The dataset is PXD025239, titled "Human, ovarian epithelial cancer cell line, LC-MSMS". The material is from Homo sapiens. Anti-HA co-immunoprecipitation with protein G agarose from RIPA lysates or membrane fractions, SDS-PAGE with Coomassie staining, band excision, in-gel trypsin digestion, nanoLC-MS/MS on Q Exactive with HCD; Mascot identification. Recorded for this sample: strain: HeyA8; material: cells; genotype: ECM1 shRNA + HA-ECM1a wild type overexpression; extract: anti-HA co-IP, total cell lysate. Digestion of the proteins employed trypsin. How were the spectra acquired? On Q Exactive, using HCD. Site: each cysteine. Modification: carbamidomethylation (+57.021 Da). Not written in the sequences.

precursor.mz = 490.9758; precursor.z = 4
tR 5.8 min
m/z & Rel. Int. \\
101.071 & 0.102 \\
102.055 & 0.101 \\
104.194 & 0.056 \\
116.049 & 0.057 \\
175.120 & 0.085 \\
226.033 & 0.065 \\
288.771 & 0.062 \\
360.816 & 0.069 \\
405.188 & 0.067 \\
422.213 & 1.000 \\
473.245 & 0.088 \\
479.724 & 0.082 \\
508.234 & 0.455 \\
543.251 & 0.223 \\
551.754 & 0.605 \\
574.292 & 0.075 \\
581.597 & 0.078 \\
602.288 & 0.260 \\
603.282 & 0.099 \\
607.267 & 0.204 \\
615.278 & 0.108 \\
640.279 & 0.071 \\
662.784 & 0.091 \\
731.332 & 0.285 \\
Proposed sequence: TTRNEEQSGDGSRHSGSR
Reliability: 0.90
Could also be: nothing close
Mods: none; Mass error: -0.1 ppm; Bonds covered: 8 of 17; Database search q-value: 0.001; Species: Homo sapiens; Order taken from the database: T1-N4, G11-S17
Fragment annotation:
immonium Q: 101.071
immonium E: 102.055
y_1: 175.120
y_8^2: 422.213
b_4: 473.245
y_9^2: 479.724
y_10^2: 508.234
y_11^2: 551.754
a_5: 574.292
b_5: 602.288
y_12-17^2: 607.267
b_6: 731.332